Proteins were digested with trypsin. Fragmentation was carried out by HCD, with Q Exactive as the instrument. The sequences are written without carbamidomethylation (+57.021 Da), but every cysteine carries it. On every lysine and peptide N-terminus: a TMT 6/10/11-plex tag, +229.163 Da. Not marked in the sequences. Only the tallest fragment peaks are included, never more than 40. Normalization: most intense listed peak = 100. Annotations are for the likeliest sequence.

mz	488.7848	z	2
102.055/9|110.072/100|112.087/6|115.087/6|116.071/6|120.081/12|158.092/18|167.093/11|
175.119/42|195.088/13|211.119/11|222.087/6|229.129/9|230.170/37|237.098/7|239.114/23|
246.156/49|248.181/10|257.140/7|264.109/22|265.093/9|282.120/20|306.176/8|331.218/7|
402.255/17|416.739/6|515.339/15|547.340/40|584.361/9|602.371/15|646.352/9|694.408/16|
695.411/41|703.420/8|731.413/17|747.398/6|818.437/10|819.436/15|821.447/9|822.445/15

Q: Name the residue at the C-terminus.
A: The residue is arginine (R).

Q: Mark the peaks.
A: 246.16 y2; 175.12 y1; 230.17 whole tag; 158.09 y1-NH3; 731.41 b5; 402.26 b2; 602.37 b4; 515.34 b3; 229.13 y2-NH3; 102.06 Imm-E; 584.36 b4-H2O; 646.35 y6; 703.42 a5; 331.22 b1; 112.09 Imm-R-NH3

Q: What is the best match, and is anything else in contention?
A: TALSEAR
Assignment confidence: high, 99%

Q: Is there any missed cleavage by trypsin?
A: No site was missed.